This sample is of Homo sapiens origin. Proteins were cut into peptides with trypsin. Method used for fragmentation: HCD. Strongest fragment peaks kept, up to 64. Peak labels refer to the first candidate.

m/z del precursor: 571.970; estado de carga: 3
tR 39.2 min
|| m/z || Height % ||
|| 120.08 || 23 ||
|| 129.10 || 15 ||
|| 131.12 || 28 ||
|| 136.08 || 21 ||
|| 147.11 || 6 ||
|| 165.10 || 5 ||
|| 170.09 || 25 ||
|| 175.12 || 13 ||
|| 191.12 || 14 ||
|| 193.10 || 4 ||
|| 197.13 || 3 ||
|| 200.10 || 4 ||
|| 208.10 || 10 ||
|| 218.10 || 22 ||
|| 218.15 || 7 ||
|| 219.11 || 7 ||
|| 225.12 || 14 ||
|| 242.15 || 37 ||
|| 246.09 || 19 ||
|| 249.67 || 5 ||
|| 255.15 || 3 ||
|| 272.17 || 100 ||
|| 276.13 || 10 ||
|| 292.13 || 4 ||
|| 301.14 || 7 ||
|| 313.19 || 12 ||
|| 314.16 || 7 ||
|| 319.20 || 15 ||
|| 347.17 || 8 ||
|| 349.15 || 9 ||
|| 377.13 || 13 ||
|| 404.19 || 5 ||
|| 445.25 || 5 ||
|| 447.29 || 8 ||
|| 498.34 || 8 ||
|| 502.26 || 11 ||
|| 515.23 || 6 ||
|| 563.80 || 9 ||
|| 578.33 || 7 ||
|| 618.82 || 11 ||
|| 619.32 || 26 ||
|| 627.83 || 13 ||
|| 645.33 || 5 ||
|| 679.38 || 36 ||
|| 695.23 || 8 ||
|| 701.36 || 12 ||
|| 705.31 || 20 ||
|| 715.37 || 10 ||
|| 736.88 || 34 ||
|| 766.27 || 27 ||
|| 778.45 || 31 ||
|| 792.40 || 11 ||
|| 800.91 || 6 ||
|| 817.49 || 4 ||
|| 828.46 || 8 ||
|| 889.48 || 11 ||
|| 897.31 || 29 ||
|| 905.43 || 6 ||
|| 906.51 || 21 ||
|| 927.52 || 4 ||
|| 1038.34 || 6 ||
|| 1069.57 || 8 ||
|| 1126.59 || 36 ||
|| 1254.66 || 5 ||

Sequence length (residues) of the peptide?
Residues: 15.

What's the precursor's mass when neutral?
M = (m/z − 1.00728) × 3 = 1712.888 Da.

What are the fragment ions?
mz,ion
147.11,y(1)+ +K
218.15,y(2)+ +A
319.20,y(3)+ +T
447.29,y(4)+ +K
578.33,y(5)+ +M
679.38,y(6)+ +T
778.45,y(7)+ +V
906.51,y(8)+ +Q
1069.57,y(9)+ +Y
1126.59,y(10)+ +G
563.80,y(10)++
1254.66,y(11)+ +Q
627.83,y(11)++
701.36,y(12)++ +F
736.88,y(13)++ +A
800.91,y(14)++ +Q
242.15,b(2)+ +LQ
313.19,b(3)+ +A
645.33,b(6)+ +FQG
129.10,y(1)-H2O+
889.48,y(8)-NH3+
445.25,y(8)-NH3++
618.82,y(11)-H2O++
619.32,y(11)-NH3++
792.40,y(14)-NH3++
225.12,b(2)-NH3+
191.12,internal-AF-CO
200.10,internal-QA
219.11,internal-AF
276.13,internal-FQ
292.13,internal-YQ
347.17,internal-QAF
349.15,internal-QGY
120.08,immonium F
136.08,immonium Y

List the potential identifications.
- LQAFQGYQVTMKTAK [99%]

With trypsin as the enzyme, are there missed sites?
Cleavage did not occur after K12; the total is 1.

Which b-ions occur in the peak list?
b2, b3 and b6.

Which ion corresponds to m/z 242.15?
Ion: b(2)+. m/z: 242.15. Corresponds to the first 2 residues (LQ), charge 1+.